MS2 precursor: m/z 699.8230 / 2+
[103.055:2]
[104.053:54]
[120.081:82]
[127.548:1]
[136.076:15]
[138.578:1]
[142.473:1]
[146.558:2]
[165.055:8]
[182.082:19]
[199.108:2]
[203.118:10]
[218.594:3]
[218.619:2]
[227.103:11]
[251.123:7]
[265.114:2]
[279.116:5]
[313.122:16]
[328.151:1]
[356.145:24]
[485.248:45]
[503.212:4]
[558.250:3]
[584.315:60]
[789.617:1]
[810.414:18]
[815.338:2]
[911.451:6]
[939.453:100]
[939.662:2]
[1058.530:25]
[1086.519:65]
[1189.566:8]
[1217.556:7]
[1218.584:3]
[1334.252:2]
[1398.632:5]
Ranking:
1. RVNDVPEEFMY, probability 0.99
Modifications: none; Formula: C62H91N15O20S; Calculated monoisotopic mass: 1397.6286 Da; Error: +2.1 ppm; Cleavages seen: 6 of 10; Residues the ladder does not order: R1-D4, P6-E7
Fragment annotation:
b8: 939.453
immonium F: 120.081
b9: 1086.519
b5: 584.315
immonium M: 104.053
b4: 485.248
a9: 1058.530
int. PEE: 356.145
y1: 182.082
b7: 810.414
y2: 313.122
immonium Y: 136.076
int. PE: 227.103
a10: 1189.566
int. FM-CO: 251.123
b10: 1217.556
precursor: 1398.632
int. FM: 279.116
int. PEEF: 503.212
y6: 815.338
int. PE-CO: 199.108

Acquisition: Source species: Homo sapiens. Sample details: extract: MHC class I immunoprecipitated peptides. No digest: the peptides were measured without adding a protease. The spectra were recorded on orbitrap.